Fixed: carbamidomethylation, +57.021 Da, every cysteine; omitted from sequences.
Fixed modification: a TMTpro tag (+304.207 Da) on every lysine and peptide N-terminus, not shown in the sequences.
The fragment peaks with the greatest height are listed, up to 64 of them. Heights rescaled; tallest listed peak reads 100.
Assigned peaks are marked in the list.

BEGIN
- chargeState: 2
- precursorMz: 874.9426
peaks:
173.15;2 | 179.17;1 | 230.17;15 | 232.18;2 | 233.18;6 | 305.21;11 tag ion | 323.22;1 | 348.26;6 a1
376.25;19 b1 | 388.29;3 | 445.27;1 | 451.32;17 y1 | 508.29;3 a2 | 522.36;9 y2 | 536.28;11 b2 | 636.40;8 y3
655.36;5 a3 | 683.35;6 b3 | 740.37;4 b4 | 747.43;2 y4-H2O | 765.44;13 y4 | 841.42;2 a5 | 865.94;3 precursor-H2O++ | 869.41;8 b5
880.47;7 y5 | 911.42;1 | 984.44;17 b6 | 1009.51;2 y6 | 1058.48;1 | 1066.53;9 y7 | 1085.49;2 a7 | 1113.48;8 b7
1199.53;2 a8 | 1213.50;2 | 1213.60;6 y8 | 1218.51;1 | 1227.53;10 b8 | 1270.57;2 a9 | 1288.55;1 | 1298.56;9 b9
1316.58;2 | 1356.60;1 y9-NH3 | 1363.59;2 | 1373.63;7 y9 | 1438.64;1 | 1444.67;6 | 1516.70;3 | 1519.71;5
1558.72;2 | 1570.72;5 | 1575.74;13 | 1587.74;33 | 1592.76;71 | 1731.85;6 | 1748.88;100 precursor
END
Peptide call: ACFGEDENAK
Posterior probability: 0.99
Could also be: nothing close
Modifications: only the fixed ones; Monoisotopic mass: 1747.8696 Da; Bonds covered: 9 of 9; From protein: non-specific serine/threonine protein kinase (ALPK3, A0A9F2MY22); Measured neutral mass: 1747.871 Da

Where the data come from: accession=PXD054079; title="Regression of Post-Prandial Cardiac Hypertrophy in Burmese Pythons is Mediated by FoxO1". Derived from Python bivittatus. Sample details: material: heart ventricle tissue; mixed: pooled feeding timepoints (TMT multiplex). For digestion, trypsin was used. Analysis was carried out on Q Exactive HF-X. Note that fragments of known charge are reported as if singly charged.